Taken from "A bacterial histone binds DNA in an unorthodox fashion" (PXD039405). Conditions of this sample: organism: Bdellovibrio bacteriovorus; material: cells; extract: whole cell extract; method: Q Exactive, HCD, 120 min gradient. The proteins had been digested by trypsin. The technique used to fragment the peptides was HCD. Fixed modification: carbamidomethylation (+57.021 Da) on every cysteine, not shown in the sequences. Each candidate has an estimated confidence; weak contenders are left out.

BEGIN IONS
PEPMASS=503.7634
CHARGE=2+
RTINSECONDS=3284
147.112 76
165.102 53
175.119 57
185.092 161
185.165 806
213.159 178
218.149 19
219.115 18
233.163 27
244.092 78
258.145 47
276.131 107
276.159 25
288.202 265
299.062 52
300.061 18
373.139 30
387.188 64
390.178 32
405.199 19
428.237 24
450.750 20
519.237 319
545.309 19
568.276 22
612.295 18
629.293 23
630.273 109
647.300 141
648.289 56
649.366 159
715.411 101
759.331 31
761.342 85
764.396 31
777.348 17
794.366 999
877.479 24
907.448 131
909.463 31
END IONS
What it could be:
- VIFQNEEK (confidence 99%)
Calculated monoisotopic mass: 1005.5131 Da; Cleavages seen: 7 of 7; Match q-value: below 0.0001; Organism: Bdellovibrio bacteriovorus
Marked peaks: 147.112 (y1), 276.159 (y2), 405.199 (y3), 519.237 (y4), 647.300 (y5), 794.366 (y6), 907.448 (y7), 213.159 (b2), 258.145 (y2-18), 387.188 (y3-18), 629.293 (y5-18), 630.273 (y5-17), 777.348 (y6-17), 185.165 (a2), 244.092 (internal NE), 390.178 (internal FQN)